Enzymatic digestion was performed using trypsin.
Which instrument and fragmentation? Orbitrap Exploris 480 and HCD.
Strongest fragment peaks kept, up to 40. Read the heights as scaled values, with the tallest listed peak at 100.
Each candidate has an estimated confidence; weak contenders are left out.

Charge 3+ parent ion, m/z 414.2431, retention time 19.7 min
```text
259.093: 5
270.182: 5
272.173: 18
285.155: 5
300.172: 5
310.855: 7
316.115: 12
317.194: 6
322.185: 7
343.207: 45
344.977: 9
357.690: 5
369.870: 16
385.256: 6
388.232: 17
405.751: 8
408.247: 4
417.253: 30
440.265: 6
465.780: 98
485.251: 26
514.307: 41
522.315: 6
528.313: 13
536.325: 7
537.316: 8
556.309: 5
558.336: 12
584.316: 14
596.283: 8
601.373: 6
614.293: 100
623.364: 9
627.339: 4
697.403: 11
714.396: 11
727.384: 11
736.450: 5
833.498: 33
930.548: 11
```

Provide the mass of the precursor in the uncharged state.
1239.707 Da. Working: subtract the proton mass 1.00728 from the m/z, then multiply by 3.

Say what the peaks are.
- y2, 272.173
- y8 3+, 310.855
- y9 3+, 343.207
- y3, 385.256
- y7 2+, 417.253
- y8 2+, 465.780
- y9 2+, 514.307
- y4, 522.315
- y5, 623.364
- y6, 736.450
- y7, 833.498
- y8, 930.548

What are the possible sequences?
{"VNPPPLTHLPR": "secure"}